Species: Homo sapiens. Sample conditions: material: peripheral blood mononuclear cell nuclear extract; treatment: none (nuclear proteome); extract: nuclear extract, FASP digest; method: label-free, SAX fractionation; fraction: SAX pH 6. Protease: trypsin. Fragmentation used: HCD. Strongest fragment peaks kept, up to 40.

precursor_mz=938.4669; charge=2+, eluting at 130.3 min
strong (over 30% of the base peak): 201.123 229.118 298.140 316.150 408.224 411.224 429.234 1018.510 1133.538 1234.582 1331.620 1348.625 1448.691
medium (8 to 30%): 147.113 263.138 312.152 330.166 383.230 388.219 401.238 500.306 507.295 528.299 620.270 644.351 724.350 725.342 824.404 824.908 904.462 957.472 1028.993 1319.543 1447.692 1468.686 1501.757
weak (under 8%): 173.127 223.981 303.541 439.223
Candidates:
- VESLVNTN(+0.98)GGPYHVNFK (almost certain)
Modified residues: deamidation on N8; Molecular formula: C84H126N22O27; Precursor error: +1.6 ppm; Backbone bonds with an ion: 12 of 16; Protein: GTPase IMAP family member 8 (GIMAP8, Q8ND71); Residues: 189-205; Taxon: Homo sapiens; Neutral mass: 1874.919 Da; Order taken from the database: V1-E2, P11-Y12, N15-F16
Labelled peaks: 1348.625 is y12, 411.224 is b4-H2O, 1018.510 is y9, 229.118 is b2, 316.150 is b3, 1234.582 is y11, 1133.538 is y10, 429.234 is b4, 201.123 is a2, 298.140 is b3-H2O, 408.224 is y3, 507.295 is y4, 500.306 is a5, 1447.692 is y13, 644.351 is y5, 824.908 is y15++ M+1, 312.152 is int. ESL-H2O, 401.238 is a4, 528.299 is b5, 724.350 is y13++, 904.462 is y7, 824.404 is y15++, 330.166 is int. ESL, 147.113 is y1